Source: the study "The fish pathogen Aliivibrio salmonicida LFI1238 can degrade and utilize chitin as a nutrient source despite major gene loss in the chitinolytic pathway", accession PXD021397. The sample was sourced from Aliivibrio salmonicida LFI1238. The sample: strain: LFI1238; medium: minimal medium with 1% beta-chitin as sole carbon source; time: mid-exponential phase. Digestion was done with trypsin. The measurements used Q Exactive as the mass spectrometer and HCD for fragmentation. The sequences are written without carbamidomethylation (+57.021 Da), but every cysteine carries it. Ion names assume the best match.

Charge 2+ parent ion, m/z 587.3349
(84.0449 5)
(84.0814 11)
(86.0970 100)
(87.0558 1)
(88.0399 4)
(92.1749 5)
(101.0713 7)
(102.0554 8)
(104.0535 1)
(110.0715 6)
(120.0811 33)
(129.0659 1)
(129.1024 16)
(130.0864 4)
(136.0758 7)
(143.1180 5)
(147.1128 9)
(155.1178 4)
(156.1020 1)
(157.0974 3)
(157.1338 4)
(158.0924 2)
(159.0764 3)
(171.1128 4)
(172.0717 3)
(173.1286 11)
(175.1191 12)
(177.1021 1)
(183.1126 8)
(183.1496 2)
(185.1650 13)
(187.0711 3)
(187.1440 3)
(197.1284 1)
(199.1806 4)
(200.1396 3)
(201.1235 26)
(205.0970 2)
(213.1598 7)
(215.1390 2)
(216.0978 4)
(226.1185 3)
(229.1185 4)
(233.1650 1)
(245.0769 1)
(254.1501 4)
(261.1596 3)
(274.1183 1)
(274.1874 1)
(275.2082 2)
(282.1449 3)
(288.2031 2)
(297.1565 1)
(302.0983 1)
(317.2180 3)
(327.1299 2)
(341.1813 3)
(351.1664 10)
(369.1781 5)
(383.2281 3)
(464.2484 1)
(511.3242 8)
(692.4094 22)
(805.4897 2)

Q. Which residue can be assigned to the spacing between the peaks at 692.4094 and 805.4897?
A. The difference is 113.0803, which corresponds to leucine or isoleucine (L/I), residue mass 113.0841.

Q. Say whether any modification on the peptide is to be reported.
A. Yes. Modification list: cyclisation to pyroglutamate on the N-terminus.

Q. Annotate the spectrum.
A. a1 = 84.0449, immonium L/I = 86.0970, immonium Q = 101.0713, immonium F = 120.0811, int(GL-CO) = 143.1180, y1-NH3 = 158.0924, int(GL) = 171.1128, int(LS-CO) = 173.1286, y1 = 175.1191, int(LS-H2O) = 183.1126, int(LS) = 201.1235, int(FI-CO) = 233.1650, a3 = 254.1501, int(FI) = 261.1596, b3 = 282.1449, y2 = 288.2031, a4 = 341.1813, b4-H2O = 351.1664, b4 = 369.1781, b5-H2O = 464.2484, y6 = 692.4094, y7 = 805.4897

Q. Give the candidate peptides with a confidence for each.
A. [Gln->pyro-Glu]-QGLSLGSFILR, 99%

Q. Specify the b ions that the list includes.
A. b3 and b4.

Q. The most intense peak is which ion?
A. The peak at m/z 86.0970 is the ion immonium L/I, which here means the immonium ion of leucine or isoleucine.

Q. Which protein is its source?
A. L-serine dehydratase (sdaA, B6EPW8), residues 185 to 195.